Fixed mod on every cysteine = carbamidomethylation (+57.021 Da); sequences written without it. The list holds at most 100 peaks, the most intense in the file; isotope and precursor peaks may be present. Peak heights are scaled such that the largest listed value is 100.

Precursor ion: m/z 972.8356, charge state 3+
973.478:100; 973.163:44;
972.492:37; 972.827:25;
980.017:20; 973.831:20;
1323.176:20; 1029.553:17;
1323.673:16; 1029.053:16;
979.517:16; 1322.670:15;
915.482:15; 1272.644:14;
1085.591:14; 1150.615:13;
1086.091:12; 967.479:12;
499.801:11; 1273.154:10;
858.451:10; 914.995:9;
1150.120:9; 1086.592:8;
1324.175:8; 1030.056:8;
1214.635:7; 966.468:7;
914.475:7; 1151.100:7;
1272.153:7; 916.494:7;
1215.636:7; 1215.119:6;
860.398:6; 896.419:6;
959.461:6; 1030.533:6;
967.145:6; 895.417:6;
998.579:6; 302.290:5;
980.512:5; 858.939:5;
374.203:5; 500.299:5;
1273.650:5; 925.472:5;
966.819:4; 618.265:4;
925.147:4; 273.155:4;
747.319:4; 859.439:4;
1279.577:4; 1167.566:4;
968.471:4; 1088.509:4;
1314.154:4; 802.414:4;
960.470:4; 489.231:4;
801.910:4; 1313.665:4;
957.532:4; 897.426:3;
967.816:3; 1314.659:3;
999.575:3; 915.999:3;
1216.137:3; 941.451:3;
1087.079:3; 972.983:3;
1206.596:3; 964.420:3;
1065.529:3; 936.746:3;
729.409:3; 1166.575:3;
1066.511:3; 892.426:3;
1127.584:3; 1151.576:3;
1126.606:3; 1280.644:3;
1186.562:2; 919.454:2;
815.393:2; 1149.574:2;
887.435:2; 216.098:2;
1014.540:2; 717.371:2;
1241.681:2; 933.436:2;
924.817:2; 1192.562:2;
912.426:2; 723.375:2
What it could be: {"SGKTDEELVEIINNNFDLRPGCLLR(me)": "70%", "SGKTDEELVEIINNNFDLR(me)PGCLLR": "30%"}
From protein: S-adenosylmethionine synthase (SAMS1, D7FN56); Position in protein: 338-362; Precursor neutral mass: 2915.485 Da
Peak annotations for the leading candidate: b3 (273.16), b4 (374.20), b5 (489.23), y8^2 (499.80), y8^2+i (500.30), b6 (618.27), y6 (729.41), b7 (747.32), y13^2 (801.91), y13^2+i (802.41), y14^2 (858.45), b8 (860.40), y15^2 (915.00), y23^3 (924.82), y23^3+i (925.15), b9-H2O (941.45), b9 (959.46), b9+i (960.47), precursor-H2O^3 (966.82), precursor-H2O^3+i (967.15), precursor-H2O^3+2i (967.48), precursor-H2O^3+3i (967.82), precursor^3 (972.83), precursor^3+i (973.16), y16^2 (979.52), y16^2+i (980.02), y16^2+2i (980.51), y8 (998.58), y8+i (999.58), y17^2 (1029.05), y17^2+i (1029.55), y17^2+2i (1030.06), y18^2 (1085.59), y18^2+i (1086.09), y18^2+2i (1086.59), b10 (1088.51), y19^2 (1150.12), y19^2+i (1150.62), y20^2 (1214.64), y21^2 (1272.15), y22-H2O^2 (1313.67), y22^2 (1322.67), y22^2+i (1323.18), y22^2+2i (1323.67), y22^2+3i (1324.18)

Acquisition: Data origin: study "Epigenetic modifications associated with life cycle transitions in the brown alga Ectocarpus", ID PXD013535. The specimen is from Ectocarpus siliculosus. Proteins were proteolysed with trypsin. The spectra come from Q Exactive HF-X, and fragmentation was by HCD.